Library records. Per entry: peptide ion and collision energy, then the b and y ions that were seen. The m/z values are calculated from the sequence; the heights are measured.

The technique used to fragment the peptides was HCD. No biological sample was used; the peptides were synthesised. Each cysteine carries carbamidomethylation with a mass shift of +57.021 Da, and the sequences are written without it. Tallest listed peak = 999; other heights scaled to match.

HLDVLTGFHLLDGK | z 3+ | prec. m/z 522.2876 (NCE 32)
147.113 151 y1
204.134 999 y2
251.150 544 b2
319.161 107 y3
340.192 23 b6(2+)
341.698 224 y6(2+)
366.177 121 b3
415.232 52 y7(2+)
432.245 179 y4
443.743 74 y8(2+)
465.246 325 b4
494.267 159 y9(2+)
510.767 500 b9(2+)
545.329 272 y5
550.809 124 y10(2+)
567.309 237 b10(2+)
578.330 164 b5
600.343 67 y11(2+)
623.851 91 b11(2+)
657.856 188 y12(2+)
679.377 31 b6
681.364 698 b12(2+)
682.388 326 y6
709.875 63 b13(2+)
714.398 105 y13(2+)
736.399 118 b7
829.457 41 y7
883.467 200 b8
886.478 186 y8
987.526 163 y9
1100.610 53 y10

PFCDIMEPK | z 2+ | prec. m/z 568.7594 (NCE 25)
147.113 49 y1
244.166 666 y2
245.128 345 b2
373.208 72 y3
405.159 136 b3
446.699 35 y7(2+)
504.249 93 y4
520.186 136 b4
520.233 44 y8(2+)
617.333 140 y5
633.270 105 b5
732.360 212 y6
764.311 84 b6
892.390 999 y7
893.353 452 b7
990.406 7 b8
1039.459 512 y8

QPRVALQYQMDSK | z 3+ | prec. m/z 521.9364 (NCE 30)
147.113 447 y1
234.145 999 y2
349.172 186 y3
480.212 456 y4
552.325 85 b5
608.271 268 y5
665.409 363 b6
709.348 70 b12(2+)
718.372 165 y12(2+)
771.334 824 y6
793.468 208 b7
899.393 155 y7

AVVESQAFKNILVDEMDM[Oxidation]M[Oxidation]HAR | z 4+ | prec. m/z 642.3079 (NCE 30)
171.113 999 b2
175.119 243 y1
246.156 151 y2
270.181 158 b3
339.147 76 y5(2+)
462.180 149 y7(2+)
526.702 181 y8(2+)
530.250 52 y4
584.215 328 y9(2+)
633.749 374 y10(2+)
677.286 108 y5
690.291 189 y11(2+)
723.336 397 y18(3+)
766.350 352 y19(3+)
792.313 196 y6
799.373 899 y20(3+)
832.420 173 b8
867.902 61 y14(2+)
923.353 176 y7
941.436 72 y15(2+)
945.469 67 b17(2+)
1074.558 218 b10
1084.500 87 y18(2+)
1167.423 302 y9
1266.491 70 y10

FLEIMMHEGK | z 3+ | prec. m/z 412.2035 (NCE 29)
147.113 124 y1
204.134 215 y2
235.622 58 y4(2+)
261.160 205 b2
301.142 88 y5(2+)
333.177 232 y3
366.662 229 y6(2+)
390.202 72 b3
423.204 174 y7(2+)
470.236 638 y4
487.725 60 y8(2+)
544.267 64 y9(2+)
601.276 588 y5
732.317 999 y6
845.401 369 y7
974.443 109 y8

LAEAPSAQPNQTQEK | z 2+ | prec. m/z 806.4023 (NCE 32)
147.113 27 y1
185.128 479 b2
276.155 37 y2
314.171 440 b3
385.208 152 b4
404.214 36 y3
422.712 17 y7(2+)
482.261 14 b5
505.262 94 y4
614.302 511 y11(2+)
633.320 43 y5
640.330 27 b7
649.820 118 y12(2+)
747.363 38 y6
768.389 49 b8
844.416 999 y7
972.474 81 y8
1043.512 129 y9
1130.544 141 y10
1227.596 813 y11
1298.634 79 y12
1427.676 28 y13
1498.713 6 y14

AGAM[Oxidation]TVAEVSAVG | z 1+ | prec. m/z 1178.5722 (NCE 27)
200.103 17 b3
347.138 151 b4
448.186 106 b5
547.254 537 b6
618.292 321 b7
632.325 35 y7
747.334 718 b8
846.403 999 b9
933.435 290 b10
1004.472 431 b11
1103.540 425 b12

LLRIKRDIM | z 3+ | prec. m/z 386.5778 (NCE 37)
150.058 615 y1
390.782 114 b6(2+)
448.295 999 b7(2+)
466.279 92 y7(2+)
522.821 833 y8(2+)
534.270 51 y4
662.365 101 y5
775.449 129 y6

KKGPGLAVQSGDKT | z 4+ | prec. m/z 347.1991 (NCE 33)
120.066 57 y1
129.102 999 b2(2+)
210.608 10 y4(2+)
234.650 6 b5(2+)
248.160 178 y2
254.124 39 y5(2+)
257.197 50 b2
291.192 96 b6(2+)
314.219 17 b3
326.711 283 b7(2+)
363.187 76 y3
376.245 89 b8(2+)
403.206 13 y8(2+)
420.209 179 y4
468.293 55 b5
507.241 217 y5
581.377 144 b6
652.414 302 b7
751.482 16 b8

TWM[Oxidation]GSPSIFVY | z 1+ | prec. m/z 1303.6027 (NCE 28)
579.223 262 b5
725.387 999 y6
763.308 127 b7
876.392 423 b8
1023.460 310 b9
1122.529 449 b10

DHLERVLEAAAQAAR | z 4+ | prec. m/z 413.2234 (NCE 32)
175.119 954 y1
246.156 221 y2
253.093 418 b2
317.193 904 y3
326.164 151 b5(2+)
375.698 134 b6(2+)
432.240 213 b7(2+)
445.252 361 y4
496.762 936 b8(2+)
516.289 170 y5
532.280 999 b9(2+)
567.799 314 b10(2+)
992.516 177 b8
1063.553 169 b9

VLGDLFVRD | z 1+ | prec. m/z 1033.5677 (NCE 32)
213.160 36 b2
290.146 50 y2
385.208 145 b4
498.292 85 b5
536.283 75 y4
645.361 109 b6
649.367 999 y5
744.429 57 b7
764.394 51 y6
900.530 276 b8